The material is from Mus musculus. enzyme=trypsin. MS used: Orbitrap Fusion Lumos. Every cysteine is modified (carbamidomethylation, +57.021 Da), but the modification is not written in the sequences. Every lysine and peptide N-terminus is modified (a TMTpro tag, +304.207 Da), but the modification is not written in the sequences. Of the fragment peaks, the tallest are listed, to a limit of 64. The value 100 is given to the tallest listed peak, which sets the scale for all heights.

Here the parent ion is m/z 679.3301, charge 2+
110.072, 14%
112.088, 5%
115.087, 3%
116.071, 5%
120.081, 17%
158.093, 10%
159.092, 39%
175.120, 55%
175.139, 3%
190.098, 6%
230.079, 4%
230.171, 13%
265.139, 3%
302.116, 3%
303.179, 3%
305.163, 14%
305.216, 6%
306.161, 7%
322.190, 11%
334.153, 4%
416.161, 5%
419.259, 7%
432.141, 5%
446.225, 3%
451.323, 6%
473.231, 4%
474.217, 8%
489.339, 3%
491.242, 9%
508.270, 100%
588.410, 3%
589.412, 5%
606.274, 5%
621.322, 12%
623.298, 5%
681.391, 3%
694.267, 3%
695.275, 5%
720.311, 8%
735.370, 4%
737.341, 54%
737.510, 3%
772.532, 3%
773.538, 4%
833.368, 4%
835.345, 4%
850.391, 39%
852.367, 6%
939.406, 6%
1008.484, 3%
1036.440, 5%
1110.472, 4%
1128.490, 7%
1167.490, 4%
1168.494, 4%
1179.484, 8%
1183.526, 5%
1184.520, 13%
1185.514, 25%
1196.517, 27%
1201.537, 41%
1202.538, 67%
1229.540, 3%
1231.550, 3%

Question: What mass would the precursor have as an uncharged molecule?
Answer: Take the m/z, subtract 1.00728, multiply what remains by 2, and you get 1356.646 Da.

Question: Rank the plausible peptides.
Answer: NSDNDWFR
How sure: 99%

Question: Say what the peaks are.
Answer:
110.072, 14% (unknown)
112.088, 5% (Imm-R-17)
115.087, 3% (unknown)
116.071, 5% (unknown)
120.081, 17% (Imm-F)
158.093, 10% (y1-17)
159.092, 39% (Imm-W)
175.120, 55% (y1)
175.139, 3% (unknown)
190.098, 6% (unknown)
230.079, 4% (internal DN)
230.171, 13% (unknown)
265.139, 3% (unknown)
302.116, 3% (internal DW)
303.179, 3% (unknown)
305.163, 14% (y2-17)
305.216, 6% (whole tag)
306.161, 7% (unknown)
322.190, 11% (y2)
334.153, 4% (unknown)
416.161, 5% (internal NDW)
419.259, 7% (b1)
432.141, 5% (internal SDND)
446.225, 3% (unknown)
451.323, 6% (unknown)
473.231, 4% (unknown)
474.217, 8% (unknown)
489.339, 3% (unknown)
491.242, 9% (y3-17)
508.270, 100% (y3)
588.410, 3% (unknown)
589.412, 5% (unknown)
606.274, 5% (y4-17)
621.322, 12% (b3)
623.298, 5% (y4)
681.391, 3% (unknown)
694.267, 3% (unknown)
695.275, 5% (unknown)
720.311, 8% (y5-17)
735.370, 4% (b4)
737.341, 54% (y5)
737.510, 3% (unknown)
772.532, 3% (unknown)
773.538, 4% (unknown)
833.368, 4% (b5-17)
835.345, 4% (y6-17)
850.391, 39% (b5)
852.367, 6% (y6)
939.406, 6% (y7)
1008.484, 3% (unknown)
1036.440, 5% (unknown)
1110.472, 4% (unknown)
1128.490, 7% (unknown)
1167.490, 4% (unknown)
1168.494, 4% (unknown)
1179.484, 8% (unknown)
1183.526, 5% (unknown)
1184.520, 13% (unknown)
1185.514, 25% (unknown)
1196.517, 27% (unknown)
1201.537, 41% (unknown)
1202.538, 67% (unknown)
1229.540, 3% (unknown)
1231.550, 3% (unknown)

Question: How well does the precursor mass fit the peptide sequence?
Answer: Computed m/z 679.3264, giving +5.4 ppm error.